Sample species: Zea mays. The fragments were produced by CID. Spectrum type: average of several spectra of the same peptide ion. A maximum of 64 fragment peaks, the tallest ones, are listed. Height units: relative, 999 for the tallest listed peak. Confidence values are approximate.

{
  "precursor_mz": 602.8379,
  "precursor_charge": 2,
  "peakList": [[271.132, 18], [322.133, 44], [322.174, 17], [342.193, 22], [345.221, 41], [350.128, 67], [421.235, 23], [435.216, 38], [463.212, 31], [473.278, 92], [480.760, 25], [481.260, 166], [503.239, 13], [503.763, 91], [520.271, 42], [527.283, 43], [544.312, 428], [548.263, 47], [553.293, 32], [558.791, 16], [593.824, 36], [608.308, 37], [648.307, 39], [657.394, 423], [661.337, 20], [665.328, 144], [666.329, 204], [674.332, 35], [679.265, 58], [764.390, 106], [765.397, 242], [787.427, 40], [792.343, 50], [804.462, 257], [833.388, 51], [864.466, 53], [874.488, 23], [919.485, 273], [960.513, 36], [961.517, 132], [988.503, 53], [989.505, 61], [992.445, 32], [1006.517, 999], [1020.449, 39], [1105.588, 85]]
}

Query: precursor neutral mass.
Mass (neutral) 1203.661 Da, computed as (m/z − 1.00728) × 2.

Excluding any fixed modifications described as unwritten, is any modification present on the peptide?
Yes. To be listed: deamidation on N4.

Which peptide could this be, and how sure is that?
VVSN[Deamidated]FIAQAVR
Match probability: 0.99

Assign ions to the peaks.
1006.517  y9
544.312  y5
657.394  y6
919.485  y8
804.462  y7
473.278  y4
503.763  y9(2+)
1105.588  y10
350.128  SN[Deamidated]F internal
989.505  y9-H2O M+1
988.503  y9-H2O
548.263  b5
527.283  y5-NH3
520.271  a5
345.221  y3
787.427  y7-NH3
593.824  prec-H2O(2+)
553.293  y10(2+)
463.212  SN[Deamidated]FI internal
271.132  AQA internal